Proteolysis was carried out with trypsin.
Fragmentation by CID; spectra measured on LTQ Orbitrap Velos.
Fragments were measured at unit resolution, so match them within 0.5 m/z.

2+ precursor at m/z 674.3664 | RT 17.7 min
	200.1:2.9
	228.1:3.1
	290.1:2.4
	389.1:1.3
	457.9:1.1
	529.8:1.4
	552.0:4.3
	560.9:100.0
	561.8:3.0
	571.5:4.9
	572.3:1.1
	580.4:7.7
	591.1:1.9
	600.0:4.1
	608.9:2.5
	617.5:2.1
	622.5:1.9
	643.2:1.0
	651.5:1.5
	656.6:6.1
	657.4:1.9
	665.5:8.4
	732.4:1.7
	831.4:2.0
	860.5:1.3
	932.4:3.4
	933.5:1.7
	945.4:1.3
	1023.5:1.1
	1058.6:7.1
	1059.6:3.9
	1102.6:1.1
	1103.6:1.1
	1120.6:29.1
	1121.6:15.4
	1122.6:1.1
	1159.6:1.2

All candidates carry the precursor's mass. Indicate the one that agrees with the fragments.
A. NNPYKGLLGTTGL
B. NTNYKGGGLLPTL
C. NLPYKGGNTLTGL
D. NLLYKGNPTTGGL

Candidate C. How many b and y ions match? 8 for A, 2 for B, 14 for C and 9 for D.

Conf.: 0.99
Peak labels: 200.1 (a2); 228.1 (b2); 290.1 (y3); 560.9 (y11^2); 580.4 (b11^2); 617.5 (y12^2); 665.5 (prec-18^2); 945.4 (b9); 1058.6 (b10); 1059.6 (b10 isotope); 1102.6 (y11-18); 1120.6 (y11); 1121.6 (y11 isotope); 1159.6 (b11)